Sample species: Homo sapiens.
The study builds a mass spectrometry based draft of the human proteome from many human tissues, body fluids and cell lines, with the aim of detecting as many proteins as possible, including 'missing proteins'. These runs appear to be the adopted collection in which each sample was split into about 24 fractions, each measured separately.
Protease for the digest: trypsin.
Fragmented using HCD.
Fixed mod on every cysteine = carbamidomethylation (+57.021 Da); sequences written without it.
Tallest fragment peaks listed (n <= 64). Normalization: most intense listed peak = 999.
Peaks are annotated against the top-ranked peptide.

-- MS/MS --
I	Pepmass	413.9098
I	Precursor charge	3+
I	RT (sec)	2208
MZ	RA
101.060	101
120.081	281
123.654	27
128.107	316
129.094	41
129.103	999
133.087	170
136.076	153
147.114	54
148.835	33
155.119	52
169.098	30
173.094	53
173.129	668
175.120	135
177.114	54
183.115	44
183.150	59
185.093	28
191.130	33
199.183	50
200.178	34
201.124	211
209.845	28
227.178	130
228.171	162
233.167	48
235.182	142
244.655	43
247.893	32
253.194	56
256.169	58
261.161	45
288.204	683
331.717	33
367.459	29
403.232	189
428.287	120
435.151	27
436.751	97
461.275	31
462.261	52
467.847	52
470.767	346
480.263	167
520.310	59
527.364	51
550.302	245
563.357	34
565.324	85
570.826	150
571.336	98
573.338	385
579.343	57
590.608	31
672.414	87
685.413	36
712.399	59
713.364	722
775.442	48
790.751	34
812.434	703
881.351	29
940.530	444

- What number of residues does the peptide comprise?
  Residues: 10.

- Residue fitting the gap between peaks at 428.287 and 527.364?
  It works out to 99.077, which fits valine (V) (residue mass 99.068).

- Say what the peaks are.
  175.120  y1 +R
288.204  y2 +L
403.232  y3 +D
550.302  y4 +F
713.364  y5 +Y
812.434  y6 +V
940.530  y7 +K
470.767  y7²⁺
570.826  y9²⁺ +TV
201.124  b2 +VT
428.287  b4 +VK
527.364  b5 +V
183.115  b2-H2O
672.414  b6-H2O
173.129  a2
200.178  internal VK-CO
228.171  internal VK
120.081  imm. F
136.076  imm. Y

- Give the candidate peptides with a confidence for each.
  VTVKVYFDLR [very high, 99%]

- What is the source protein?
  Peptidyl-prolyl cis-trans isomerase B (PPIB, P23284), residues 42 to 51.

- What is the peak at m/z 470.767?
  That peak, m/z 470.767, is y7²⁺: the last 7 residues (KVYFDLR), charge 2+.

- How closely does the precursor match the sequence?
  Since the calculated m/z is 413.9080, the error works out to +4.2 ppm.